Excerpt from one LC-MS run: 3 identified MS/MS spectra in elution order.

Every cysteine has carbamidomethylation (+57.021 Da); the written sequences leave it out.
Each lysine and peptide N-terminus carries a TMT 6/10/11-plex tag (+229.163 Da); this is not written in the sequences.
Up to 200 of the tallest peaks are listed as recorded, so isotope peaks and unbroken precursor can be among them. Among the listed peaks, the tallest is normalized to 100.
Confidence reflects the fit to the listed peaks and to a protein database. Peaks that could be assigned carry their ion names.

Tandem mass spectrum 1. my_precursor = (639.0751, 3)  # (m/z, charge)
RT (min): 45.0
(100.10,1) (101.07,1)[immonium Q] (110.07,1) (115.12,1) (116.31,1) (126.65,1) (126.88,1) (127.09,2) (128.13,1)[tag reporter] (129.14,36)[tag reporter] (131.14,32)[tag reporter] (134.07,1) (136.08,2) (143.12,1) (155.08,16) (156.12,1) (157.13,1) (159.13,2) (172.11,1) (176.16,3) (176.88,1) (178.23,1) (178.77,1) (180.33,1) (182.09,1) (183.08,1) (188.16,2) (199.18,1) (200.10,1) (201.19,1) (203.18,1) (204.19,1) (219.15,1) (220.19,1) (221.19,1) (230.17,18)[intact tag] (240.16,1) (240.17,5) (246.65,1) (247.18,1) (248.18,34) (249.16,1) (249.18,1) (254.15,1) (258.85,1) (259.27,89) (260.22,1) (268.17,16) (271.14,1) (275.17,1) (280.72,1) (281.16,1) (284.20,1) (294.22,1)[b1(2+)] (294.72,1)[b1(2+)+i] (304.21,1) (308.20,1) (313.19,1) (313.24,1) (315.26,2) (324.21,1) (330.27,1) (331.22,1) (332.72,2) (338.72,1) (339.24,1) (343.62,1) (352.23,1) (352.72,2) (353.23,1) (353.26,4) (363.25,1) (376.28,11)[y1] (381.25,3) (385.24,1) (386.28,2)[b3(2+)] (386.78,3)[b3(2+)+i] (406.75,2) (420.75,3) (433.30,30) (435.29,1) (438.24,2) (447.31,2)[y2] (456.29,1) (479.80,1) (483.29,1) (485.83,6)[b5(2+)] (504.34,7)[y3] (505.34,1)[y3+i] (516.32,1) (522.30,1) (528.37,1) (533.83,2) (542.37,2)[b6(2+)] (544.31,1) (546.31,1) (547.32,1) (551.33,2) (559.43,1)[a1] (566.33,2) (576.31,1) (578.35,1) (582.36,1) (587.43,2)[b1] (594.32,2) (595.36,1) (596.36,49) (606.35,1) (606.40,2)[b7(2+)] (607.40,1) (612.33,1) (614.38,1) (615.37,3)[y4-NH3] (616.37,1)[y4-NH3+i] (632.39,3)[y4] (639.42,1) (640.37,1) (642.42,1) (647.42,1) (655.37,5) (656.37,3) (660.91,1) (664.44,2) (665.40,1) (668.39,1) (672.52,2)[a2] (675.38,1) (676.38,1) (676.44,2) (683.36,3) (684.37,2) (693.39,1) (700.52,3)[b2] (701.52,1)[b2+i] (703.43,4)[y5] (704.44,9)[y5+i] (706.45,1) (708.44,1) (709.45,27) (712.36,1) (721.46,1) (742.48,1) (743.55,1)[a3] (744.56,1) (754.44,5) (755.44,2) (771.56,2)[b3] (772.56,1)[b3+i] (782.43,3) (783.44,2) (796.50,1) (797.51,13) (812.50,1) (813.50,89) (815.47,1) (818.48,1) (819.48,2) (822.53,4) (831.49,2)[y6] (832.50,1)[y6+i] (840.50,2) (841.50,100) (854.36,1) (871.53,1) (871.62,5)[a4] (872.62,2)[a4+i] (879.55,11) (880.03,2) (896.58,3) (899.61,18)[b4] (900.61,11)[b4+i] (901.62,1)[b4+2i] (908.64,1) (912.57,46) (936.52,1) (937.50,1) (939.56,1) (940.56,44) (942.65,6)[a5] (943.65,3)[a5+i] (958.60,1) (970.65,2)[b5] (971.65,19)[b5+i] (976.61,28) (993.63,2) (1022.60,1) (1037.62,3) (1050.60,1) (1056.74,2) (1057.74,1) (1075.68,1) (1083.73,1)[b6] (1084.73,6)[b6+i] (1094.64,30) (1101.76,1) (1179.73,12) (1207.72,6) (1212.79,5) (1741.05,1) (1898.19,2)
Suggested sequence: KLAQAIQAQGAK with an M+1 precursor - highly likely, 90%
Modified residues: only the fixed ones; Chemical formula: C77[13C]12H155N20[15N]3O22; Theoretical neutral mass: 1913.2031 Da; Source protein: Probable NADH-dependent flavin oxidoreductase YqiG (yqiG, P54524); Location: 89-100

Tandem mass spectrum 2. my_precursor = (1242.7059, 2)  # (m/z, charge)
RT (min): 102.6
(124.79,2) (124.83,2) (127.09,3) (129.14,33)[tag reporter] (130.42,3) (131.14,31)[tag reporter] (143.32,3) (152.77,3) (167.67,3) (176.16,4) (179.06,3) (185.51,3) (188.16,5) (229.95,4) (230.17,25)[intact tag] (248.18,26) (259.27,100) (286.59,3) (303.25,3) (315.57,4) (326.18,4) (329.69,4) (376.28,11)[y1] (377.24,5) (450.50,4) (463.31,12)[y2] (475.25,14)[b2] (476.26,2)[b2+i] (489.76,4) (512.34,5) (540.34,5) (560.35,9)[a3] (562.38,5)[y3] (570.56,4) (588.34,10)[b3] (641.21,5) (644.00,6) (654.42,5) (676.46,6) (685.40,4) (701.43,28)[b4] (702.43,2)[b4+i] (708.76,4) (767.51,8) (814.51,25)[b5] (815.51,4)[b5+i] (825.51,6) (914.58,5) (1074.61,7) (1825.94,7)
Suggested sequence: MNILLVCAAGM(+15.99)STSLLVSK with an M+2 precursor - highly likely, 90%
Modified residues: oxidation on M11; Chemical formula: C102[13C]8H194N24[15N]2O31S3; Theoretical neutral mass: 2481.3775 Da; Source protein: Lichenan-specific phosphotransferase enzyme IIB component (licB, P46318); Location: 1-19

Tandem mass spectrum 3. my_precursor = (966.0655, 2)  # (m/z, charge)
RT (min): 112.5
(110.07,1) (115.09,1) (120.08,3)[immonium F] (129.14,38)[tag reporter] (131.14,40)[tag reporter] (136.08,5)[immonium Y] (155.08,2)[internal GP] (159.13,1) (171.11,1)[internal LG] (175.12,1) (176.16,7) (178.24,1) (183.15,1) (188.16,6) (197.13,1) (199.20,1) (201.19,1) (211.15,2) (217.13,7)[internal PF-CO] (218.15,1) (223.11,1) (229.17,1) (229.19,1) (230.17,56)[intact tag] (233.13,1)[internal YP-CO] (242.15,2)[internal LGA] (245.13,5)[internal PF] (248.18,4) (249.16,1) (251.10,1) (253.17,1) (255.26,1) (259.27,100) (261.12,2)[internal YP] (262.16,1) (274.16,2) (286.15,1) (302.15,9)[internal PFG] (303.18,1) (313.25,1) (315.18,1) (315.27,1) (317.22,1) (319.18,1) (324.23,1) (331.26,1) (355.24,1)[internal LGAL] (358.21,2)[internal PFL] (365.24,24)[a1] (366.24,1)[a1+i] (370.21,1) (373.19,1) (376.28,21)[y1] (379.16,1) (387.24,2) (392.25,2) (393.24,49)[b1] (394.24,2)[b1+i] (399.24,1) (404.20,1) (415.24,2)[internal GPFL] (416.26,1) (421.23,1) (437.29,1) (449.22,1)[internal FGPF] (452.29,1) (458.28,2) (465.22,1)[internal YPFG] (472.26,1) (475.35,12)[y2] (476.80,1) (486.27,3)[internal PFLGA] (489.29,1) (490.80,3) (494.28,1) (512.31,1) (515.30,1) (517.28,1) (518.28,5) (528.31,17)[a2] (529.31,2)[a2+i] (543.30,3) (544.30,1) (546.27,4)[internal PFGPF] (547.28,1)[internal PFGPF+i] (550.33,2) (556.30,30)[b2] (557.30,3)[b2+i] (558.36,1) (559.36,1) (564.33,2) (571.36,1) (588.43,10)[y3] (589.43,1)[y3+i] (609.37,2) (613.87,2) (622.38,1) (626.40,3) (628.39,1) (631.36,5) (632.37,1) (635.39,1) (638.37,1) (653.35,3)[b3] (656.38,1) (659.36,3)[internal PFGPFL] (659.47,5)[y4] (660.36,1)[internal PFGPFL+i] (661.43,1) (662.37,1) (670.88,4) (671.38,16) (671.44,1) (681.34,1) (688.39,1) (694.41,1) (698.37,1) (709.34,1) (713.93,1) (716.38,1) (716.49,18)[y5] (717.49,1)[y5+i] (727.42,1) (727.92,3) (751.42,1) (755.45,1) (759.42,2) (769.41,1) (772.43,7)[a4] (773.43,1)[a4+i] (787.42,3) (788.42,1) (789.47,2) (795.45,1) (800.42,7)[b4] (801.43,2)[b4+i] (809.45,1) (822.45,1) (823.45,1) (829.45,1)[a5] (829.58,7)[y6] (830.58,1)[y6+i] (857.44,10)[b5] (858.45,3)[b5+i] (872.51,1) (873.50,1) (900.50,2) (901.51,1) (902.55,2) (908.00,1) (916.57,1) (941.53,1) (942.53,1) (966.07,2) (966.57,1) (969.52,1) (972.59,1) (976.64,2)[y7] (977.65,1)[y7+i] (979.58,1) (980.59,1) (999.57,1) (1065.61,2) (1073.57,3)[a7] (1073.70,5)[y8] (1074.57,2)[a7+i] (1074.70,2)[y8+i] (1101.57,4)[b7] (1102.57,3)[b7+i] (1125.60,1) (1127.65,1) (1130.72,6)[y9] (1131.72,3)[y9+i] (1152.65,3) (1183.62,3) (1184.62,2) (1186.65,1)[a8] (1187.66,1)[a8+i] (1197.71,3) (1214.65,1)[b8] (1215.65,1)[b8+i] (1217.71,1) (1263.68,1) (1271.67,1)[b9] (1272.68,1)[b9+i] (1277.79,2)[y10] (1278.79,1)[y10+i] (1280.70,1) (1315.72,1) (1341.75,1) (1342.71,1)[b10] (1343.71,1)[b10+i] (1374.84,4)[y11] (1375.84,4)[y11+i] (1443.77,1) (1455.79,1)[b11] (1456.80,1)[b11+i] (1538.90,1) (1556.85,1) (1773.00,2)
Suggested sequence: YYPFGPFLGALVK with an M+1 precursor - almost certain, 99%
Modified residues: only the fixed ones; Chemical formula: C92[13C]8H146N16[15N]2O20; Theoretical neutral mass: 1929.1170 Da; Source protein: Fatty-acid peroxygenase (cypC, O31440); Location: 286-298

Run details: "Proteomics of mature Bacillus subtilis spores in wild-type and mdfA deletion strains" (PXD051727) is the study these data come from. The sample material stems from Bacillus subtilis PY79. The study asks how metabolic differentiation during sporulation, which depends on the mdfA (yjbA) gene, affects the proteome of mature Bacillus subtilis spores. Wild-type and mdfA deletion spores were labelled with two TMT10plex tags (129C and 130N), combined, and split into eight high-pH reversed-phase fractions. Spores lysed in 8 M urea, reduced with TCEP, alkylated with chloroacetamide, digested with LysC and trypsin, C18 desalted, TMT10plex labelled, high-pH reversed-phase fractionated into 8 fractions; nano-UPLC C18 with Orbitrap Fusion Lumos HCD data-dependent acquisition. Recorded for this sample: strain: PY79; material: mature spores; extract: high pH reversed-phase peptide fraction; fraction: 8. Digestion: trypsin.